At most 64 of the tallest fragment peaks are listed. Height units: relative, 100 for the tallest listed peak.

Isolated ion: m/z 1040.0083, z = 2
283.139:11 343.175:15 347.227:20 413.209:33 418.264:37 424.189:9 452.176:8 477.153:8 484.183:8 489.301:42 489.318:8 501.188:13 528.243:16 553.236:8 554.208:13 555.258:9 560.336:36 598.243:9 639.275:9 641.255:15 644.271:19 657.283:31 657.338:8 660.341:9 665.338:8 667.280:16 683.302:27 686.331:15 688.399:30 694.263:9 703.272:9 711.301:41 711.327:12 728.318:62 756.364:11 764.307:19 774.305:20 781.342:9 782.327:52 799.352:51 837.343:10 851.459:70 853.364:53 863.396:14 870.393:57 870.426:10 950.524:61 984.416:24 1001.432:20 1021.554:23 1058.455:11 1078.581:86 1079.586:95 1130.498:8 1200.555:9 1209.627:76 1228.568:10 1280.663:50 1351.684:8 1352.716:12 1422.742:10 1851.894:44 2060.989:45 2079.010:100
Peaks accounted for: 347.227 y3, 413.209 b4, 418.264 y4, 489.301 y5, 528.243 b5, 560.336 y6, 639.275 b6-H2O, 657.283 b6, 688.399 y7, 711.301 b7-NH3, 728.318 b7, 781.342 b8-H2O, 782.327 b8-NH3, 799.352 b8, 851.459 y8, 853.364 b9-NH3, 870.393 b9, 950.524 y9, 984.416 b10-NH3, 1001.432 b10, 1021.554 y10, 1058.455 b11, 1078.581 y11, 1079.586 y11 iso1, 1200.555 a13, 1209.627 y12, 1228.568 b13, 1280.663 y13, 1351.684 y14, 1422.742 y15, 1851.894 y19, 2079.010 p
Best candidate: NINADEAAAMGAVYQAAALSK
Confidence: 0.90
Alternative assignments: NLNADEAAAMGAVYQAAALSK 0.10
Mods: none | Molecular formula: C88H143N25O31S | Calculated mass: 2078.0103 Da | Mass error: -3.9 ppm | Explained intensity: 76% | Bond coverage: 16 of 20 | Residues whose order the peaks leave open: N1-I2, N3-A4, L19-K21

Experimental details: Proteolytic enzyme: trypsin. MS instrument: timsTOF Pro.